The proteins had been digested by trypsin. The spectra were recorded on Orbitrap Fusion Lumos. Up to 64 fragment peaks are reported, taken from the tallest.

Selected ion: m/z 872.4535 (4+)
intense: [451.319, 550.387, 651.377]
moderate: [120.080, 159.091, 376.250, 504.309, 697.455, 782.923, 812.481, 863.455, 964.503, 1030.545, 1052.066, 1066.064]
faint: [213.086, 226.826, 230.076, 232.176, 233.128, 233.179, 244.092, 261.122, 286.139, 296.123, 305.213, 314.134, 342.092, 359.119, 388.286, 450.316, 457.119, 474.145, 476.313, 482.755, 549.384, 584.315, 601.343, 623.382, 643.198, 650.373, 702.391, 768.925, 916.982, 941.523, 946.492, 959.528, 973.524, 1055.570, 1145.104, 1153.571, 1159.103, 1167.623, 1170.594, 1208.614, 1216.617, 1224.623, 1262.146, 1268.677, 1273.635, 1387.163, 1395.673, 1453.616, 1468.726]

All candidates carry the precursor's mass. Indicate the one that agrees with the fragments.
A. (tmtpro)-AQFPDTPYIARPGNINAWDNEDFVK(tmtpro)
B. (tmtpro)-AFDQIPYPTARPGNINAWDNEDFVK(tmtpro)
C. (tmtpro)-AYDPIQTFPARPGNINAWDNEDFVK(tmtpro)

Answer A: (tmtpro)-AQFPDTPYIARPGNINAWDNEDFVK(tmtpro). The b and y ion matches total 23 for A, 17 for B and 17 for C.

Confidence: 99%
Assigned peaks: {"y1 +K(tmtpro)": 451.319, "y2 +V": 550.387, "y3 +F": 697.455, "y4 +D": 812.481, "y5 +E": 941.523, "y6 +N": 1055.570, "y7 +D": 1170.594, "y19(2+)": 1262.146, "b1 +(tmtpro)-A": 376.250, "b2 +Q": 504.309, "b3 +F": 651.377, "b5 +PD": 863.455, "b6 +T": 964.503, "b8 +PY": 1224.623, "b11(2+) +IAR": 782.923, "b14(2+) +PGN": 916.982, "b15(2+) +I": 973.524, "b16(2+) +N": 1030.545, "b17(2+) +A": 1066.064, "b18(2+) +W": 1159.103, "b19(2+) +D": 1216.617, "b20(2+) +N": 1273.635, "b22(2+) +ED": 1395.673, "y7-NH3": 1153.571, "b6-H2O": 946.492, "b22-NH3(2+)": 1387.163, "a2": 476.313, "a3": 623.382, "int(PD)": 213.086, "int(DN)": 230.076, "int(PY-CO)": 233.128, "int(NE)": 244.092, "int(PY)": 261.122, "int(PDT-H2O)": 296.123, "int(PDT)": 314.134, "int(DNE)": 359.119, "int(DNED)": 474.145, "int(PYIAR)": 601.343, "imm(F)": 120.080, "imm(W)": 159.091, "cleaved tag": 305.213}